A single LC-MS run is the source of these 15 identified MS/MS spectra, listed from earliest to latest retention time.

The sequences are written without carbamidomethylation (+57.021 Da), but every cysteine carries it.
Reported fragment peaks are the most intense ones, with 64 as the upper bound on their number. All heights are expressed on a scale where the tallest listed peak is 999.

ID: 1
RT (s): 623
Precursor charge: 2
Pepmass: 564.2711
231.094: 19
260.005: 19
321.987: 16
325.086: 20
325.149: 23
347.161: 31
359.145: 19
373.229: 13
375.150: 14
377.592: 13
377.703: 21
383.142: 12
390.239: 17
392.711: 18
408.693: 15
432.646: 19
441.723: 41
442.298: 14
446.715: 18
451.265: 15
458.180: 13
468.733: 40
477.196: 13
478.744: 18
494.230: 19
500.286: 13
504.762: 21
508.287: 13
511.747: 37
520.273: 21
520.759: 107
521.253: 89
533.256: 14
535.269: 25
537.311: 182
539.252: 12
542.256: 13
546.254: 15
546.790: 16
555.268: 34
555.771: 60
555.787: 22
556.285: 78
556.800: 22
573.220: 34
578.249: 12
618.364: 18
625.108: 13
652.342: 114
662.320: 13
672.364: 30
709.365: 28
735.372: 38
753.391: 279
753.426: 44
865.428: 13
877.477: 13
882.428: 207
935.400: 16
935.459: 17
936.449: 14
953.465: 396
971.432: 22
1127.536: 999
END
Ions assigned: 390.239 y3 +SKR | 537.311 y4 +F | 652.342 y5 +D | 753.391 y6 +T | 882.428 y7 +E | 441.723 y7^2 | 953.465 y8 +A | 520.759 y9^2 +S | 375.150 b4 | 735.372 y6-H2O | 935.459 y8-H2O | 936.449 y8-NH3 | 468.733 y8-NH3^2 | 511.747 y9-H2O^2 | 458.180 b5-H2O | 573.220 b6-H2O | 935.400 b9-H2O | 555.268 precursor-H2O^2 | 1127.536 precursor
Peptide candidates:
#1 SSAETDFSKR (prob. 99%)
Modified residues: none | From protein: Pyruvate dehydrogenase E1 component subunit alpha (pdhA, Q57D10)

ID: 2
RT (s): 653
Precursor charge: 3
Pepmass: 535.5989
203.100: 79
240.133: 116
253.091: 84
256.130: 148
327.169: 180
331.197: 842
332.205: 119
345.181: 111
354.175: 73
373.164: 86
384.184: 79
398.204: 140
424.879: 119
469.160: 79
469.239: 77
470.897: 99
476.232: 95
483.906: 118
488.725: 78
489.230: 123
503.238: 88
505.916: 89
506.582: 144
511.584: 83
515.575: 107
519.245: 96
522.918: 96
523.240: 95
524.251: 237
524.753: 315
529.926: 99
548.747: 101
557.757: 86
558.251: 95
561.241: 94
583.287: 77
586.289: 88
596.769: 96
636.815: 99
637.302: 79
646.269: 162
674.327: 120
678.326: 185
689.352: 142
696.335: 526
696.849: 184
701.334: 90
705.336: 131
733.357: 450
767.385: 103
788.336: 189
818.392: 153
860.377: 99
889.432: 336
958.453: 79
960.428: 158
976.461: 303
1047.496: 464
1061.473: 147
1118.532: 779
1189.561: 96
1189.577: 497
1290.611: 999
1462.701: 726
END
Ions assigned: 331.197 y3 +PSK | 561.241 y5 +DD | 689.352 y6 +K | 345.181 y6^2 | 818.392 y7 +E | 889.432 y8 +A | 976.461 y9 +S | 488.725 y9^2 | 1047.496 y10 +A | 524.251 y10^2 | 1118.532 y11 +A | 1189.577 y12 +A | 1290.611 y13 +T | 696.335 y14^2 +T | 1462.701 y15 +A | 767.385 y16^2 +A | 958.453 y9-H2O | 586.289 y12-H2O^2 | 636.815 y13-H2O^2 | 637.302 y13-NH3^2 | 398.204 b5-H2O | 469.239 b6-H2O | 529.926 precursor-NH3^3
Peptide candidates:
#1 AAATTAAASAEKDDPSK (prob. 99%)
Modified residues: none | From protein: Parvulin-like PPIase (BruAb1_1919, Q57AV6)

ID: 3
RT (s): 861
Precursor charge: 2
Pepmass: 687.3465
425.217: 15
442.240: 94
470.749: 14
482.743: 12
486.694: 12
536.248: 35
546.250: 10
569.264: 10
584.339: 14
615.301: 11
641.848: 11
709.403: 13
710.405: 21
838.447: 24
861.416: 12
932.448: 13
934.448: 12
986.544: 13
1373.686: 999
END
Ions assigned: 536.248 y5 | 861.416 y8 +PVE | 932.448 y9 +A | 442.240 b4 | 709.403 b7 +APV | 838.447 b8 +E | 425.217 b4-NH3 | 1373.686 precursor
Peptide candidates:
#1 RIGDAPVETCAGK (prob. 90%)
Modified residues: only the fixed ones | From protein: 3,4-dihydroxy-2-butanone 4-phosphate synthase (ribB, Q2YMF7)

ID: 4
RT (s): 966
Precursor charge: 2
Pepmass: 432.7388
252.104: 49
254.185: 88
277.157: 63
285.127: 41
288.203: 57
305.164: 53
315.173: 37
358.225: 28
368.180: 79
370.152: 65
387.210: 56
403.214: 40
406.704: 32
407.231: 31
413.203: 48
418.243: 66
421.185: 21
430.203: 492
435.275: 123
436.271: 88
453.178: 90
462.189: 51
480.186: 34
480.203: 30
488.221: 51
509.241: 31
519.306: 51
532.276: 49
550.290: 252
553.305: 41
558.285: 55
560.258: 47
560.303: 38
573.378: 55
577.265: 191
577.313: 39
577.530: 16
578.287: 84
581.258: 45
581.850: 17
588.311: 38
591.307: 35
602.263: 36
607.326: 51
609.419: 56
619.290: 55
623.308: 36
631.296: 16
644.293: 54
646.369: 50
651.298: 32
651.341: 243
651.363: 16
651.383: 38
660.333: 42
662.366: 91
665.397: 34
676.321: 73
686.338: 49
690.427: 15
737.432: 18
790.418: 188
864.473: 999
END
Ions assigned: 288.203 y2 +LR | 435.275 y3 +F | 550.290 y4 +D | 651.341 y5 +T | 315.173 b3 +GRT | 430.203 b4 +D | 577.265 b5 +F | 418.243 y3-NH3 | 532.276 y4-H2O | 790.418 y6-NH3
Peptide candidates:
#1 GRTDFLR (prob. 95%)
Modified residues: none | From protein: Uncharacterized protein (BruAb1_1686, Q57BH9)

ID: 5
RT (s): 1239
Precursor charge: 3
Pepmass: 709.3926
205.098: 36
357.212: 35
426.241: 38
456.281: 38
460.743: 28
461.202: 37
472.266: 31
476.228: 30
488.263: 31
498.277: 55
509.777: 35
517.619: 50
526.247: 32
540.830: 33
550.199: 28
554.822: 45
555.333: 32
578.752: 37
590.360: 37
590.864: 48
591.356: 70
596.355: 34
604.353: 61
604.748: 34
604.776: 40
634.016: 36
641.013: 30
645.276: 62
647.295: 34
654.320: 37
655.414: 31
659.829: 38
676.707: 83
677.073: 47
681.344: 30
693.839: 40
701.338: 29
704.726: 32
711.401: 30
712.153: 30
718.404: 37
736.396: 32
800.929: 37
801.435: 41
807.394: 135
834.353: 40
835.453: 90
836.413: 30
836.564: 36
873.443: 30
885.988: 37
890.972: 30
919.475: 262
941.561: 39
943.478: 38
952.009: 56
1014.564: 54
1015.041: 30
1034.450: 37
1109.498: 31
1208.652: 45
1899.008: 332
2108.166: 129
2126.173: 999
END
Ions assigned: 919.475 y8 | 509.777 y9^2 +V | 736.396 y13^2 | 1899.008 y17 | 357.212 b3 +VKE | 456.281 b4 +V | 655.414 b6 +AK | 498.277 b9^2 +PNE | 554.822 b10^2 +L | 604.353 b11^2 +V | 718.404 b13^2 +LD | 890.972 b16^2 +DET | 2126.173 precursor
Peptide candidates:
#1 VKEVAKPNELVLDDETAKK (prob. 99%)
Modified residues: none | From protein: Trigger factor (tig, Q57DK9)

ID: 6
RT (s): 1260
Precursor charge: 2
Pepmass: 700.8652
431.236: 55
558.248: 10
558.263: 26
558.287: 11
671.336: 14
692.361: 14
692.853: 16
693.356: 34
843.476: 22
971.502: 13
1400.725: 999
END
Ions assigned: 431.236 y4 | 843.476 y8 | 558.263 b5 | 671.336 b6 +I | 692.361 precursor-NH3^2 | 1400.725 precursor
Peptide candidates:
#1 RQASDIIADAANR (prob. 90%)
Modified residues: none | From protein: Small ribosomal subunit protein uS2 (rpsB, Q57CX7)

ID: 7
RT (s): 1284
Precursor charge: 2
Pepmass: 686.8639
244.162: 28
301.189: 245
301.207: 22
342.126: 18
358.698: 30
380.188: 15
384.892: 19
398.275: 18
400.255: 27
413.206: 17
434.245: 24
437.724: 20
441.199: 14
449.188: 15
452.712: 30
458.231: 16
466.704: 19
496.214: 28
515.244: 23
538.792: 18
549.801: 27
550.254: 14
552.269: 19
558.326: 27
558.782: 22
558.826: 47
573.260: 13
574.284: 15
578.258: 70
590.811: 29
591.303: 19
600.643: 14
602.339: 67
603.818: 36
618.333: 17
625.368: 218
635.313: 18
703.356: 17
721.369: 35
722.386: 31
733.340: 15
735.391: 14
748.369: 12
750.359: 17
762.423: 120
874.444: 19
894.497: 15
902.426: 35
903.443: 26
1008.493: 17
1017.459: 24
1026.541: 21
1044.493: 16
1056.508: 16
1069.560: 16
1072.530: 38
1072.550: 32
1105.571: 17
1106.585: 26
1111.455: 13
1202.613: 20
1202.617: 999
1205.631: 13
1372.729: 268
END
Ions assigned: 301.189 y3 +PGK | 400.255 y4 +V | 625.368 y6 +PQ | 762.423 y7 +H | 1105.571 y10 +VDE | 1202.617 y11 +P | 748.369 b7 | 1072.550 b10 +PQV | 874.444 y8-NH3 | 437.724 y8-NH3^2 | 1372.729 precursor | 441.199 internal-PVDE | 578.258 internal-PVDEH
Peptide candidates:
#1 GIPVDEHPQVPGK (prob. 99%)
Modified residues: none | From protein: DNA topoisomerase 4 subunit B (parE, Q577Z0)

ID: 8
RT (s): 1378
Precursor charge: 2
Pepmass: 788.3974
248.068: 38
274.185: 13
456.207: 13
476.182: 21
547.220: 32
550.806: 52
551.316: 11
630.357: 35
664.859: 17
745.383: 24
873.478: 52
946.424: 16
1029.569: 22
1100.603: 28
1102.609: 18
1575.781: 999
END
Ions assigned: 274.185 y2 +VR | 630.357 y5 +VQE | 745.383 y6 +D | 873.478 y7 +K | 1029.569 y9 +GV | 1100.603 y10 +A | 550.806 y10^2 | 664.859 y12^2 +ID | 248.068 b2 +SC | 476.182 b4 +ID | 547.220 b5 +A | 946.424 b9 | 1575.781 precursor
Peptide candidates:
#1 SCIDAGVKDVQEVR (prob. 99%)
Modified residues: only the fixed ones | From protein: Phosphate ABC transporter, phosphate-binding protein (BruAb1_2113, Q57AC5)

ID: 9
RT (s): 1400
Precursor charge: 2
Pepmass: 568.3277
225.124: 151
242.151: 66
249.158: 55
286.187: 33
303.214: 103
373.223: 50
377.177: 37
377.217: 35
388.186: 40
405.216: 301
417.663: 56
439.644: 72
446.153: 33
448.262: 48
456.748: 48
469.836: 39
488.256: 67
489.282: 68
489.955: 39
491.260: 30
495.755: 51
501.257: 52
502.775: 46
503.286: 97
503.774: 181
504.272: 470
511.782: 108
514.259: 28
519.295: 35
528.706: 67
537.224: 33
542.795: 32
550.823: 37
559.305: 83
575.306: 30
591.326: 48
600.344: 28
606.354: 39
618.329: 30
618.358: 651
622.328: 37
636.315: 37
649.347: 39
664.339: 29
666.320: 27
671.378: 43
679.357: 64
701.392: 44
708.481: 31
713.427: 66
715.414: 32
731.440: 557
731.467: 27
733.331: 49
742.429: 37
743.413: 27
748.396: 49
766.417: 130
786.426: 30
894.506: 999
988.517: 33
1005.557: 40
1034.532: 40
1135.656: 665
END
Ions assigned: 303.214 y2 +RK | 618.358 y5 +LSD | 731.440 y6 +L | 894.506 y7 +Y | 511.782 y8^2 +Q | 242.151 b2 +LQ | 405.216 b3 +Y | 286.187 y2-NH3 | 600.344 y5-H2O | 713.427 y6-H2O | 502.775 y8-H2O^2 | 225.124 b2-NH3 | 388.186 b3-NH3 | 701.392 b6-NH3 | 377.217 a3 | 1135.656 precursor
Peptide candidates:
#1 LQYLLSDRK (prob. 99%)
Modified residues: none | From protein: Chaperone protein ClpB (clpB, Q57B27)

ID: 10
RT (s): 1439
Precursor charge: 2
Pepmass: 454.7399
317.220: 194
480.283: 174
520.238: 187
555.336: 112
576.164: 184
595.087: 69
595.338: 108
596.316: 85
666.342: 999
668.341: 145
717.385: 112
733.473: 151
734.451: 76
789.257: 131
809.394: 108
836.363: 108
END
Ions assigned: 317.220 y3 +GLK | 480.283 y4 +Y | 666.342 y6 +AD
Peptide candidates:
#1 ELADYGLK (prob. 90%)
Modified residues: none | From protein: Pyruvate carboxylase (pyc, Q57BA2)

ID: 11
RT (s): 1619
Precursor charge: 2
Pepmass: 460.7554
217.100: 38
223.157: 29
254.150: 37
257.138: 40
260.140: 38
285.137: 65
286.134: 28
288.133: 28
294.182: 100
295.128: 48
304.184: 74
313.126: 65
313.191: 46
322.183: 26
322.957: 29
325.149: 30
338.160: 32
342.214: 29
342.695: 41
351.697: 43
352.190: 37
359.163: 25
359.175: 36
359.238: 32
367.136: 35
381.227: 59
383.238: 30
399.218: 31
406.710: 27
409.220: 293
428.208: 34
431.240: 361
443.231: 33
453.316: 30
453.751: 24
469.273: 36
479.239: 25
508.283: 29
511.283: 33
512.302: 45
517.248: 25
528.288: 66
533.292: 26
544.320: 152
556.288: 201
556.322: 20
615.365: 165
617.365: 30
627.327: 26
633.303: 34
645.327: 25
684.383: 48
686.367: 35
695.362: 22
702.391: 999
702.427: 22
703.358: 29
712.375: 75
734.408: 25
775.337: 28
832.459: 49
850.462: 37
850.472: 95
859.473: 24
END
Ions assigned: 294.182 y2 +FK | 431.240 y3 +H | 544.320 y4 +L | 615.365 y5 +A | 702.391 y6 +S | 351.697 y6^2 | 627.327 b6 | 684.383 y6-H2O | 342.695 y6-H2O^2 | 288.133 b3-H2O | 359.175 b4-H2O | 409.220 internal-SALH
Peptide candidates:
#1 AFSALHFK (prob. 99%)
Modified residues: none | From protein: PepS, aminopeptidase (pepS, Q57AB6)

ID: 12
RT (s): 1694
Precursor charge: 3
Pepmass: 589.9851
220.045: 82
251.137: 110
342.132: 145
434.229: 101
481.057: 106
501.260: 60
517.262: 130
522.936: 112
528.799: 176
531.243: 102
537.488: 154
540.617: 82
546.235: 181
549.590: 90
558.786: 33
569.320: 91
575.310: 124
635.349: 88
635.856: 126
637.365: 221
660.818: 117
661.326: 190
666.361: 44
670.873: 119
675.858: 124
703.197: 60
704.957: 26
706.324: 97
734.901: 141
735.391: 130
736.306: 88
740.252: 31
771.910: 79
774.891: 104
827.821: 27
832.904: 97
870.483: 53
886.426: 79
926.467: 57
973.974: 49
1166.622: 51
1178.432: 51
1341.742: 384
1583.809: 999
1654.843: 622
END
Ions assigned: 575.310 y5 | 528.799 y9^2 | 635.349 y11^2 +NV | 670.873 y12^2 +A | 734.901 y13^2 +Q | 1583.809 y14 +D | 1654.843 y15 +A | 926.467 y8-NH3 | 569.320 y10-H2O^2 | 635.856 y11^2 13C
Peptide candidates:
#1 LADQANVLDRPDLATR (prob. 90%)
Modified residues: none | From protein: Dihydrodipicolinate synthase family protein (BruAb1_2025, Q57AK8)

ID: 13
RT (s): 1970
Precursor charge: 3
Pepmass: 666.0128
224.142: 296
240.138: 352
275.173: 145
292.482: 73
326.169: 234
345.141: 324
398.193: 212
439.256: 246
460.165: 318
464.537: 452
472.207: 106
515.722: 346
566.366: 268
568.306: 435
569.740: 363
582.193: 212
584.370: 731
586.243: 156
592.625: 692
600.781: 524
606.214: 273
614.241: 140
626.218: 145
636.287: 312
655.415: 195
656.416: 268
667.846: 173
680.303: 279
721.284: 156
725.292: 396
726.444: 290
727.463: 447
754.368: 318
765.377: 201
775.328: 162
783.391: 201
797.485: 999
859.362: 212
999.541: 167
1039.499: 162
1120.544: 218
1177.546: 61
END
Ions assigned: 275.173 y2 +QK | 584.370 y5 +PVL | 655.415 y6 +A | 726.444 y7 +A | 797.485 y8 +A | 439.256 b4 | 568.306 b5 +E | 783.391 b8 +GSA | 765.377 b8-H2O | 326.169 internal-EPV | 345.141 internal-EGSA
Peptide candidates:
#1 IEPVEGSADSDVAAAPVLQK (prob. 90%)
Modified residues: none | From protein: Conserved domain protein (BruAb1_0660, Q57E99)

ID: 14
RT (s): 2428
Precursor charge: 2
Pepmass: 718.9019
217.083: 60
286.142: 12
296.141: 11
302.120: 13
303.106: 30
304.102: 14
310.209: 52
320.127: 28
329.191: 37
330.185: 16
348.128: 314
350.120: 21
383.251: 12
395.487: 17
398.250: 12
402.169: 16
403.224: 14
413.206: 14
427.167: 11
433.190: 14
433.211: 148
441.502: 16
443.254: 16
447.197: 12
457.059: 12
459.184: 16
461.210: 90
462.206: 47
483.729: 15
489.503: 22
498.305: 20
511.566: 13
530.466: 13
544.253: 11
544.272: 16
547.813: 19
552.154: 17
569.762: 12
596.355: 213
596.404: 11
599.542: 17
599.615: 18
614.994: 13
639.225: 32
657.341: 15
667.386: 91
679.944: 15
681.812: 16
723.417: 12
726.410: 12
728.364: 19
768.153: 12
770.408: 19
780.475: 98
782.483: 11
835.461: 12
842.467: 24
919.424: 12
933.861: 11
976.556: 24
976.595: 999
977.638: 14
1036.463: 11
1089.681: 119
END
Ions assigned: 329.191 y3 +PGR | 596.355 y6 +PVA | 667.386 y7 +A | 780.475 y8 +I | 976.595 y10 +PV | 1089.681 y11 +I | 217.083 b2 +SE | 348.128 b3 +M | 461.210 b4 +I | 657.341 b6 +PV | 770.408 b7 +I | 320.127 a3 | 433.211 a4
Peptide candidates:
#1 SEMIPVIAPVAPGR (prob. 99%)
Modified residues: none | From protein: Acetylglutamate kinase (argB, Q576T8)

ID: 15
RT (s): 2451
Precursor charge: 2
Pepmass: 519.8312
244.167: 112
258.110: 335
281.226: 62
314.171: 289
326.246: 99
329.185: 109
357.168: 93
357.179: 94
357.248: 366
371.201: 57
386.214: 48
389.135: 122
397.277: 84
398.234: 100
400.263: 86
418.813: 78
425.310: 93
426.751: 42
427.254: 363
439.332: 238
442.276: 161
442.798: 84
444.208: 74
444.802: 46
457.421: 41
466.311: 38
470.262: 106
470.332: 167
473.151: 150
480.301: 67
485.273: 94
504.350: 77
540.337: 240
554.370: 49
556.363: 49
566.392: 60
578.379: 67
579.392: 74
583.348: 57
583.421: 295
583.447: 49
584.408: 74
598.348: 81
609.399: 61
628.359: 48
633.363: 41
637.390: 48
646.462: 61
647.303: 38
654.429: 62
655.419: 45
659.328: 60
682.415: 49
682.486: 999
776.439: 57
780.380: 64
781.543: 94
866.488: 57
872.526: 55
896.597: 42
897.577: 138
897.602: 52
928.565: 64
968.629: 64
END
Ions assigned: 244.167 y2 +PK | 357.248 y3 +L | 470.332 y4 +L | 583.421 y5 +L | 682.486 y6 +V | 781.543 y7 +V | 896.597 y8 +D | 258.110 b3 +AAD | 357.179 b4 +V | 682.415 b7 +VLL | 566.392 y5-NH3 | 329.185 a4 | 314.171 internal-DVV | 326.246 internal-VLL | 427.254 internal-DVVL | 439.332 internal-VLLL
Peptide candidates:
#1 AADVVLLLPK (prob. 99%)
Modified residues: none | From protein: Sugar isomerase, KpsF/GutQ (BruAb2_0073, Q57A10)

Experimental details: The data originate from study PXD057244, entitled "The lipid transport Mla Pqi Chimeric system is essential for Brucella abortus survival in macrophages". The sample was prepared from Brucella abortus. Cells lysed with DDM buffer and sonicated; avidin blocking; MpcA-StrepTag affinity purification on MagStrep XT beads; FASP tryptic digestion; LC-MS/MS on a timsTOF Pro. Recorded for this sample: material: cell lysate; extract: Strep-tag affinity pull-down of MpcA (MagStrep XT beads). Peptides were produced with trypsin as the protease. Source instrument: timsTOF Pro.